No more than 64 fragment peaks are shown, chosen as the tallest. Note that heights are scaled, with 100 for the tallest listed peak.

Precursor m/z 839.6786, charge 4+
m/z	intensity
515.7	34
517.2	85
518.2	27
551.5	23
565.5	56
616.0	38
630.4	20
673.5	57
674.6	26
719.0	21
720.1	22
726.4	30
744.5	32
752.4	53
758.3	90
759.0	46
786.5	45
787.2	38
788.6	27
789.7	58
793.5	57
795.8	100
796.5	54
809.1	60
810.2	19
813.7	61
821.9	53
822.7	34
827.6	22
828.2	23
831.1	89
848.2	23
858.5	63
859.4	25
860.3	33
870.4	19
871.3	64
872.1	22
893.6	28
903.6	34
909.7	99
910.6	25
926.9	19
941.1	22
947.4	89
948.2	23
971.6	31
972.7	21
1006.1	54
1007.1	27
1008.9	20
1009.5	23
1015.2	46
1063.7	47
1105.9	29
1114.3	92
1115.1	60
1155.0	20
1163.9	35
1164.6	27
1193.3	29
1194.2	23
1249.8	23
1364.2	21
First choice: ADKDNHVLHVTDTGIGMTHNDLINNLGTIAR
Probability: 99%
Lower-ranked matches: nothing close
Chemical formula: C141H231N45O48S
Error: +3.4 ppm
Explained intensity: 47%
Cleavages seen: 13 of 30
Neutral mass: 3354.685 Da
Order taken from the database: A1-L8, T13-G14, G16-D21, G27-R31
Annotated peaks: 515.7 [b9 2+] | 517.2 [y5] | 518.2 [y5 iso1] | 565.5 [b10 2+] | 616.0 [b11 2+] | 630.4 [y6] | 673.5 [b12 2+] | 744.5 [y7] | 758.3 [b21 3+] | 809.1 [b15 2+] | 821.9 [y23 3+] | 858.5 [y8] | 859.4 [y8 iso1] | 870.4 [y16 2+] | 893.6 [b8] | 909.7 [b25 3+] | 926.9 [y17 2+] | 947.4 [b26 3+] | 971.6 [y9] | 972.7 [y9 iso1] | 1006.1 [y19 2+] | 1063.7 [y20 2+] | 1114.3 [y21 2+] | 1163.9 [y22 2+] | 1193.3 [b22 2+] | 1249.8 [b23 2+]

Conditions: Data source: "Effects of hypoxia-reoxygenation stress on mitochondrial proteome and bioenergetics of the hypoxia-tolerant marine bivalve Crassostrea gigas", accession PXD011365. This one is from Magallana gigas. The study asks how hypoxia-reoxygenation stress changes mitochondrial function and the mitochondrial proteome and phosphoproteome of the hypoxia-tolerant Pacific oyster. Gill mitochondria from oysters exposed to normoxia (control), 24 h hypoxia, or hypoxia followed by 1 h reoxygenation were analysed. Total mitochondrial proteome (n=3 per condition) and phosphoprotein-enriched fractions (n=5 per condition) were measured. Experimental condition: material: gill mitochondria; extract: phosphoprotein-enriched mitochondrial proteins. The proteins were cleaved with trypsin. Fragment m/z values are accurate only to about 0.5.